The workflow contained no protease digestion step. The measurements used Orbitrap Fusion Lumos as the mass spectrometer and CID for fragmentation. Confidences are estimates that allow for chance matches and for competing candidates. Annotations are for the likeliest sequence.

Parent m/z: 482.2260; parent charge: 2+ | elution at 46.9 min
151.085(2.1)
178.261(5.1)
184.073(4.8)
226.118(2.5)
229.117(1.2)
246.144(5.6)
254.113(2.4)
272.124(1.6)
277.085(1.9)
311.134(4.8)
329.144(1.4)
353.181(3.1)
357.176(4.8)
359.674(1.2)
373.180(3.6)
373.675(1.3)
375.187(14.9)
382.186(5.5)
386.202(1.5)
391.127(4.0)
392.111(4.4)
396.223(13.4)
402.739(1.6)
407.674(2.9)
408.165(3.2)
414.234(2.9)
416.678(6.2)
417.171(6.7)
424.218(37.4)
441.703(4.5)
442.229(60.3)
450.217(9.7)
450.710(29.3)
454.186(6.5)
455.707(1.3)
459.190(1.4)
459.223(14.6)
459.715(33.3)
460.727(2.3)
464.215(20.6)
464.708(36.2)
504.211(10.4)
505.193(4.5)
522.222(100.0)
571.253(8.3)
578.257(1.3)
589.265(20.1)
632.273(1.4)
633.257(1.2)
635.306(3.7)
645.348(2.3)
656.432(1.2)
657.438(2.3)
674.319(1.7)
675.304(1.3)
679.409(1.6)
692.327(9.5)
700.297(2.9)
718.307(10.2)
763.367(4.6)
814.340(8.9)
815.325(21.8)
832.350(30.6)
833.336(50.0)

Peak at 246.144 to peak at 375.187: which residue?
The gap is 129.043, which matches glutamate (E), residue mass 129.043.

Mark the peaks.
246.144 = y2 +NI; 375.187 = y3 +E; 522.222 = y4 +M(+15.99); 635.306 = y5 +I; 692.327 = y6 +G; 763.367 = y7 +A; 272.124 = b3 +EAA; 329.144 = b4 +G; 442.229 = b5 +I; 589.265 = b6 +M(+15.99); 718.307 = b7 +E; 832.350 = b8 +N; 229.117 = y2-NH3; 357.176 = y3-H2O; 504.211 = y4-H2O; 505.193 = y4-NH3; 674.319 = y6-H2O; 675.304 = y6-NH3; 254.113 = b3-H2O; 311.134 = b4-H2O; 424.218 = b5-H2O; 571.253 = b6-H2O; 700.297 = b7-H2O; 814.340 = b8-H2O; 815.325 = b8-NH3; 414.234 = a5; 277.085 = int M(+15.99)E; 391.127 = int M(+15.99)EN

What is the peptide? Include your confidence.
EAAGIM(+15.99)ENI - 99%

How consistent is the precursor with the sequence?
Expected m/z 482.2262; deviation -0.5 ppm.

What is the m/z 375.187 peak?
The signal at m/z 375.187 is annotated y3: the last 3 residues (ENI), charge 1+.

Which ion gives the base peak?
m/z: 522.222 | Ion: y4 | Description: the last 4 residues (MENI), charge 1+

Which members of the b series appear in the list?
b3, b4, b5, b6, b7 and b8.